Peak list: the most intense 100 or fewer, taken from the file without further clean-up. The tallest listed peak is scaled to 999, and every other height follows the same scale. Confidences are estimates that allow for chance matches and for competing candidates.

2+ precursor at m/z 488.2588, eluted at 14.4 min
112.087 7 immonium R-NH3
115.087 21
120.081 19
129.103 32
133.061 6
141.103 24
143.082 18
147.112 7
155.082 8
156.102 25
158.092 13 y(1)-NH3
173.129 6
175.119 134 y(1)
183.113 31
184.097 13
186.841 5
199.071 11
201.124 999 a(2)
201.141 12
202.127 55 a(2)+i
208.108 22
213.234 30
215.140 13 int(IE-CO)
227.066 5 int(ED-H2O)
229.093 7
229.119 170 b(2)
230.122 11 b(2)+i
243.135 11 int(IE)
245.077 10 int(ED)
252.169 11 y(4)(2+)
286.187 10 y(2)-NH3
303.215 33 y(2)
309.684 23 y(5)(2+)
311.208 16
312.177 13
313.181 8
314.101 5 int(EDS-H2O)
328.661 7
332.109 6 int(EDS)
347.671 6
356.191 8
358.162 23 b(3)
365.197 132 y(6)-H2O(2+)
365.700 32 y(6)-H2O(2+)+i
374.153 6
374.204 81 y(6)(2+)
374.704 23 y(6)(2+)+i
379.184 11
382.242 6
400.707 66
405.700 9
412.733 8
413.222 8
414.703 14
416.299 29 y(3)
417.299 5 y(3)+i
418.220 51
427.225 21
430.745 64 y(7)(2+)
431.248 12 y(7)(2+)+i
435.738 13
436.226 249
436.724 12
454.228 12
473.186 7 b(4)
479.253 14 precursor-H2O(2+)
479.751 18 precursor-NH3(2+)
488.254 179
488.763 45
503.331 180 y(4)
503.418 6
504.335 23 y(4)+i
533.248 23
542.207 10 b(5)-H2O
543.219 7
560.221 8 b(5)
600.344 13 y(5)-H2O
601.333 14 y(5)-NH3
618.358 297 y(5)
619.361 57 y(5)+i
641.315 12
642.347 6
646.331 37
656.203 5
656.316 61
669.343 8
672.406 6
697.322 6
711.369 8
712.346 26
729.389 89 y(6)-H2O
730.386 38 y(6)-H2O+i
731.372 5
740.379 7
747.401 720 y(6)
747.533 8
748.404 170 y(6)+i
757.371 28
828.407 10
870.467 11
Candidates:
- DIEDSIKR - near certain
Modified residues: none; Chemical formula: C40H70N12O16; Calculated mass: 974.5033 Da; Mass error: -0.2 ppm; Share of listed intensity explained: 73%; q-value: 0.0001; Neutral mass: 974.503 Da; Order taken from the database: none

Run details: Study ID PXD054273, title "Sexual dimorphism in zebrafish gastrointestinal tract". Source species: Danio rerio. Sample conditions: material: gastrointestinal tract. The peptides result from digestion with trypsin. Instrument = Q Exactive HF; fragmentation = HCD.